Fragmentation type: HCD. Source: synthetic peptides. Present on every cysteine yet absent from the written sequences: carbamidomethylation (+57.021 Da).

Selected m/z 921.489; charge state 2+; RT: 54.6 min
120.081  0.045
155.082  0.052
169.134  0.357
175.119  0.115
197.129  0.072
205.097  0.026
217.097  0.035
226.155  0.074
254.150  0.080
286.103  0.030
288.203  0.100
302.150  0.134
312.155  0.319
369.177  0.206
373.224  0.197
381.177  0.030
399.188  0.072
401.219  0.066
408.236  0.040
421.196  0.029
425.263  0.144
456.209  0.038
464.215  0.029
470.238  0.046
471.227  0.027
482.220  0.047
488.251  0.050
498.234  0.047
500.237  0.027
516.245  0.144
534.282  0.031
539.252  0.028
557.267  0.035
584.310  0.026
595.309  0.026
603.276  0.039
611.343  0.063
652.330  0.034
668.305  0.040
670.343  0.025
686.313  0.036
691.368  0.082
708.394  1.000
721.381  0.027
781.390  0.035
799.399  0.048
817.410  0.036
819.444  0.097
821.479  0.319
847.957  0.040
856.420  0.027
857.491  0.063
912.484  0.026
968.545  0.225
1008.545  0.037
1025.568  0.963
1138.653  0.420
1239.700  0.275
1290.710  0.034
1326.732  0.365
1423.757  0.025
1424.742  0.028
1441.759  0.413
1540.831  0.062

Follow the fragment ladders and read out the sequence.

Neutral mass 1840.963 Da (precursor m/z 921.489, 2+).

y ions: C-terminus first, starting mass water plus a proton (19.018):
y1 175.119: +156.101 = R
y2 288.203: +113.084 = L/I
y3 425.263: +137.060 = H
y4 611.343: +186.080 = W
y5 708.394: +97.051 = P
y6 821.479: +113.085 = L/I
y7 968.545: +147.066 = F
y8 1025.568: +57.023 = G
y9 1138.653: +113.085 = L/I
y10 1239.700: +101.047 = T
y11 1326.732: +87.032 = S
y12 1441.759: +115.027 = D
y13 1540.831: +99.072 = V
MH+ exceeds the last y ion by 301.14, corresponding to a stretch that the mass alone does not identify

Stepping through the b ions from the N-terminus, beginning from a proton (1.007):
b2 205.097: +204.090 = a gap that could be F + G
b3 302.150: +97.053 = P
b4 401.219: +99.069 = V
b5 516.245: +115.026 = D
b6 603.276: +87.031 = S
b8 817.410: +214.134 = a gap that could be L/I + T

The steps fix [204.090]PVDSTLGFLPWHLR, where a mass stands for residues that they leave open. Any L could be I.

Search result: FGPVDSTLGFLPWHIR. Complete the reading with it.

The gap of 204.090 is FG, calculated 204.090.
Its calculated mass is 1840.962 Da, and the precursor gives 1840.963.

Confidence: 0.99
Peak labels:
- 120.08: F immonium
- 155.08: internal GP
- 169.13: internal PV-CO
- 175.12: y1+
- 197.13: internal PV
- 205.10: b2+
- 254.15: internal GPV
- 288.20: y2+
- 302.15: b3+
- 312.16: internal PVD
- 369.18: internal GPVD
- 373.22: a4+
- 399.19: internal PVDS
- 401.22: b4+
- 408.24: y3-NH3+
- 421.20: internal PWH
- 425.26: y3+
- 488.25: a5+
- 498.23: b5-H2O+
- 500.24: internal PVDST
- 516.25: b5+
- 534.28: internal LPWH
- 603.28: b6+
- 611.34: y4+
- 686.31: b7-H2O+
- 691.37: y5-NH3+
- 708.39: y5+
- 721.38: y12++
- 799.40: b8-H2O+
- 817.41: b8+
- 819.44: y14++
- 821.48: y6+
- 847.96: y15++
- 856.42: b9-H2O+
- 912.48: p-H2O++
- 968.55: y7+
- 1008.55: y8-NH3+
- 1025.57: y8+
- 1138.65: y9+
- 1239.70: y10+
- 1326.73: y11+
- 1423.76: y12-H2O+
- 1424.74: y12-NH3+
- 1441.76: y12+
- 1540.83: y13+